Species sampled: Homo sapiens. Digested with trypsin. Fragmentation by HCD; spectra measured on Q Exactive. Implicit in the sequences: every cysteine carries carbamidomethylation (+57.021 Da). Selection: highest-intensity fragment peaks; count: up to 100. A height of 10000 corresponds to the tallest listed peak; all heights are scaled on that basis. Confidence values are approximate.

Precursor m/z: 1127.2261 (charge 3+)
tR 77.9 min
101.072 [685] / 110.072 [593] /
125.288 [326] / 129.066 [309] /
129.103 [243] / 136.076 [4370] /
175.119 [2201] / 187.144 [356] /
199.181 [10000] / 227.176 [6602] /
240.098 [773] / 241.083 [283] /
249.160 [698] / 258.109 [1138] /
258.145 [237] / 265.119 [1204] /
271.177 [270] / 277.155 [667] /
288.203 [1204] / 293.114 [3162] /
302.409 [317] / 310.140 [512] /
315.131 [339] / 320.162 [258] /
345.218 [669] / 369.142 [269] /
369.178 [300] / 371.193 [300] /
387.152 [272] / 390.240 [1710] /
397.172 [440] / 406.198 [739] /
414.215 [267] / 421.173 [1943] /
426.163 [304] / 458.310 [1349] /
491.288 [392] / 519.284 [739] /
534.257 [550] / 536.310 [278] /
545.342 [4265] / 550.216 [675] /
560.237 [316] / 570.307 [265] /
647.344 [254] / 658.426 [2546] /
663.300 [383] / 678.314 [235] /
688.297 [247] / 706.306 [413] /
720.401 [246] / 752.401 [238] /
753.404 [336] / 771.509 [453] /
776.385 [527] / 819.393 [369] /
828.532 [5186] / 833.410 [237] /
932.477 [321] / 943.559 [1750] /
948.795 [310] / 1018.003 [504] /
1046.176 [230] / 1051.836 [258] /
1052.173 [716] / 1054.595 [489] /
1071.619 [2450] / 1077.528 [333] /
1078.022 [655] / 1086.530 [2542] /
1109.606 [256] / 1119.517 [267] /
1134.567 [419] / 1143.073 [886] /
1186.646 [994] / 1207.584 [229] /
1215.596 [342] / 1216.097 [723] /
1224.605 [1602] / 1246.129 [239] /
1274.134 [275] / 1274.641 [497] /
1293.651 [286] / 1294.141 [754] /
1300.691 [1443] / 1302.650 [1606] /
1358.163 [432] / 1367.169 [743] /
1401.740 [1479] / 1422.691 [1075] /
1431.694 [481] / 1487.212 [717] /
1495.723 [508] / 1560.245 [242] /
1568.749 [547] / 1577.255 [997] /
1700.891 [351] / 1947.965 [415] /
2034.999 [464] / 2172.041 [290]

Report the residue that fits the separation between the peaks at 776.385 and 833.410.
Delta = 57.025; match: glycine (G) (residue mass 57.021).

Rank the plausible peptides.
IIYEQEGVYIHSSCGK(+114.04)TNDQDGLISGILR
Est. probability: 0.99

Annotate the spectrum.
101.07 (immonium Q) | 110.07 (immonium H) | 136.08 (immonium Y) | 175.12 (y(1)) | 199.18 (a(2)) | 227.18 (b(2)) | 240.10 (internal EQ-H2O) | 249.16 (internal IY-CO) | 258.11 (internal EQ) | 258.15 (internal ISG) | 265.12 (internal YE-CO) | 271.18 (y(2)-NH3) | 277.16 (internal IY) | 288.20 (y(2)) | 293.11 (internal YE) | 315.13 (internal QEG) | 320.16 (internal GVY) | 369.14 (internal EQE-H2O) | 387.15 (internal EQE) | 390.24 (b(3)) | 406.20 (internal IYE) | 414.22 (internal YIH) | 421.17 (internal YEQ) | 458.31 (y(4)) | 491.29 (a(4)) | 519.28 (b(4)) | 534.26 (internal IYEQ) | 536.31 (y(10)^2) | 545.34 (y(5)) | 550.22 (internal YEQE) | 647.34 (b(5)) | 658.43 (y(6)) | 771.51 (y(7)) | 776.39 (b(6)) | 828.53 (y(8)) | 833.41 (b(7)) | 932.48 (b(8)) | 943.56 (y(9)) | 1018.00 (y(18)^2) | 1051.84 (y(27)^3) | 1052.17 (y(27)^3 isotope) | 1054.60 (y(10)-NH3) | 1071.62 (y(10)) | 1077.53 (b(9)-H2O) | 1078.02 (y(19)-NH3^2) | 1086.53 (y(19)^2) | 1134.57 (y(20)-NH3^2) | 1143.07 (y(20)^2) | 1186.65 (y(11)) | 1215.60 (y(21)-H2O^2) | 1216.10 (y(21)-NH3^2) | 1224.61 (y(21)^2) | 1274.13 (y(22)^2) | 1274.64 (y(22)^2 isotope) | 1293.65 (y(23)-H2O^2) | 1294.14 (y(23)-NH3^2) | 1300.69 (y(12)) | 1302.65 (y(23)^2) | 1358.16 (y(24)-H2O^2) | 1367.17 (y(24)^2) | 1401.74 (y(13)) | 1422.69 (y(25)-NH3^2) | 1487.21 (y(26)-NH3^2) | 1495.72 (y(26)^2) | 1568.75 (y(27)-NH3^2) | 1577.26 (y(27)^2) | 1700.89 (y(15)) | 1947.97 (y(17)) | 2035.00 (y(18)) | 2172.04 (y(19))